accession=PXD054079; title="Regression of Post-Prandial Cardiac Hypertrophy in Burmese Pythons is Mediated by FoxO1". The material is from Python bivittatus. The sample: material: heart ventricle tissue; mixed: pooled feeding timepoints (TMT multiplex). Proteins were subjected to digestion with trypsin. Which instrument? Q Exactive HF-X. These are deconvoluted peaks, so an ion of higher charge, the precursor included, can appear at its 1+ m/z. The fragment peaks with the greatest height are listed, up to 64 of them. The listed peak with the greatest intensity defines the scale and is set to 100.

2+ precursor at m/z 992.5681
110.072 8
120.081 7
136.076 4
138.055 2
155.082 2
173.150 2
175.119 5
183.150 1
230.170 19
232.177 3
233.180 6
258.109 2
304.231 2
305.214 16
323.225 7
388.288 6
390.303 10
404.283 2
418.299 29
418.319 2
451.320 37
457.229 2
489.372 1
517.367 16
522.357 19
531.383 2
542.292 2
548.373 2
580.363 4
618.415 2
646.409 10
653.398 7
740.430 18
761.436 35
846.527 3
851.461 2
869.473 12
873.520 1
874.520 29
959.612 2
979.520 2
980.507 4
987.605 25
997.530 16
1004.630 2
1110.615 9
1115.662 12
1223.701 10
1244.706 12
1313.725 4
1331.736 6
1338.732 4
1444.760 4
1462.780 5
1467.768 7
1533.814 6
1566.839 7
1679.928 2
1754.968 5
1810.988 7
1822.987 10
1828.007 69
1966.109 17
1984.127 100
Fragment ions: 1984.127 p, 451.320 y1, 761.436 b4, 418.299 b1, 874.520 b5, 987.605 b6, 522.357 y2, 740.430 y4, 517.367 b2, 997.530 y6, 305.214 whole tag, 1244.706 b8, 1115.662 b7, 869.473 y5, 646.409 b3, 390.303 a1, 1223.701 y8, 1110.615 y7, 653.398 y3, 1467.768 y10, 1566.839 y11, 1533.814 b11, 1331.736 b9, 1462.780 b10, 1338.732 y9, 1313.725 b9-H2O, 980.507 y6-NH3, 1444.760 b10-H2O, 846.527 a5, 851.461 y5-H2O, 979.520 y6-H2O, 258.109 internal QE, 457.229 internal VEDL, 618.415 a3, 959.612 a6, 489.372 a2
What it could be:
#1 [TMTpro]-LVEDLIQESMAK[TMTpro] (prob. 99%)
Elemental formula: C75[13C]14H152N16[15N]4O27S
Theoretical neutral mass: 1983.1208 Da
Precursor error: +0.4 ppm
Share of listed intensity explained: 71%
Source protein: DnaJ homolog subfamily C member 28 (DNAJC28, A0A9F5IQM6)
Protein positions: 202-213
Species: Python bivittatus
Residues whose order the peaks leave open: none